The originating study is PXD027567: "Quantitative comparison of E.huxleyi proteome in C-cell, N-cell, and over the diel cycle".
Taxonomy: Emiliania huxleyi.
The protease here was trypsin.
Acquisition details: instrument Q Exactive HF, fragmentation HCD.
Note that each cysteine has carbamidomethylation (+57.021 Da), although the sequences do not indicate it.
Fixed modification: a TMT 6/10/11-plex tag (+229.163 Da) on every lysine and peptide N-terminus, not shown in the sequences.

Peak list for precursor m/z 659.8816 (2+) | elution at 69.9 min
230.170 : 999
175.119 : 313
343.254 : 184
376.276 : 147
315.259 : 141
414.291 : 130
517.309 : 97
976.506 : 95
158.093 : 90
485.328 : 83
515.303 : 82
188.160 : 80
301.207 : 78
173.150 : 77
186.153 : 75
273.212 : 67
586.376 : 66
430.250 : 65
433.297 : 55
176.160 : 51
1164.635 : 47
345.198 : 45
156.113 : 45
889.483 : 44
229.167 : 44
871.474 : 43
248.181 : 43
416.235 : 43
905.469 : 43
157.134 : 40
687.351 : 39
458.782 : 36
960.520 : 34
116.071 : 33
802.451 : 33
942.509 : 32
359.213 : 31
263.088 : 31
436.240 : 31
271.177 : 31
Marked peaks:
mz,ion
175.119,y1
517.309,y5
905.469,y9
976.506,y10
343.254,b1
414.291,b2
485.328,b3
586.376,b4
802.451,b6
889.483,b7
960.520,b8
158.093,y1-NH3
271.177,y2-NH3
871.474,b7-H2O
942.509,b8-H2O
315.259,a1
230.170,cleaved tag
Proposed peptide: LAATSESAALR
Confidence: almost certain, 99%
Modified residues: only the fixed ones | Error: +2.4 ppm | Explained intensity: 66% | Cleavages seen: 8 of 10 | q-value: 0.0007 | Residues whose order the peaks leave open: S5-E6, A9-L10